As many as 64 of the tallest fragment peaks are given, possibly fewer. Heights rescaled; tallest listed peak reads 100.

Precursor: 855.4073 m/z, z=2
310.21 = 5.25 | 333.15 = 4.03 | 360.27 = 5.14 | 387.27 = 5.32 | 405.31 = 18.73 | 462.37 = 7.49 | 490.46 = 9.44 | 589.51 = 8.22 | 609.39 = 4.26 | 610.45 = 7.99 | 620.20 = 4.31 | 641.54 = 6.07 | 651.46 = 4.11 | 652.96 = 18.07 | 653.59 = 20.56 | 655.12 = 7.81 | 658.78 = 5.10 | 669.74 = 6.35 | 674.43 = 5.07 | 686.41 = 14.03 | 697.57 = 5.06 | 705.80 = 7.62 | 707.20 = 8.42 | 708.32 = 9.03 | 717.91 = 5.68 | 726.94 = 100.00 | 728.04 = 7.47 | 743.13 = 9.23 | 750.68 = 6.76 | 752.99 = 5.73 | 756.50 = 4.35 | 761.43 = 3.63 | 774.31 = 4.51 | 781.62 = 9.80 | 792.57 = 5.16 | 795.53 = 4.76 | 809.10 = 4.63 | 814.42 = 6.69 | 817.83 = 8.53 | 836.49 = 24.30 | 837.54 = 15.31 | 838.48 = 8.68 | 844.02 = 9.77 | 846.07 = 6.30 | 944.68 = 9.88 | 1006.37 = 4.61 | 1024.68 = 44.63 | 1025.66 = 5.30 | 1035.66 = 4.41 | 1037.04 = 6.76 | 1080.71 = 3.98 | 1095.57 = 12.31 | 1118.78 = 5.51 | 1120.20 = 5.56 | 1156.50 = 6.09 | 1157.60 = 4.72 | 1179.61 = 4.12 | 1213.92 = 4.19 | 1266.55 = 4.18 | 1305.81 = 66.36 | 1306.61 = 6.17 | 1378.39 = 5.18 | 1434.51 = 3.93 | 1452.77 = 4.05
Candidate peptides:
1. WAFPLAGGDWFETGR 99%
Modified residues: none
Formula: C82H108N20O21
Monoisotopic mass: 1708.7998 Da
Bonds covered: 8 of 14
Observed mass: 1708.800 Da
Peaks accounted for: [(333.15, "y3"), (387.27, "b3-H2O"), (405.31, "b3"), (462.37, "y4"), (609.39, "y5"), (653.59, "y12(2+)"), (686.41, "b6"), (726.94, "y13(2+)"), (795.53, "y6"), (1024.68, "y9"), (1025.66, "y9+i"), (1095.57, "y10"), (1305.81, "y12"), (1452.77, "y13")]

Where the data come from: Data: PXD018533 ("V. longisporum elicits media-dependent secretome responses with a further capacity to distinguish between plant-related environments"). Organism(s): Verticillium longisporum. Conditions of this sample: strain: Vl43; material: culture supernatant (exoproteome); medium: simulated xylem medium; time: 4 days in test medium after 4 days pre-culture. Enzyme used for proteolysis: trypsin. Note that the data were acquired on LTQ Orbitrap Velos with CID fragmentation. Fragment masses are of low resolution, good to about 0.5 m/z.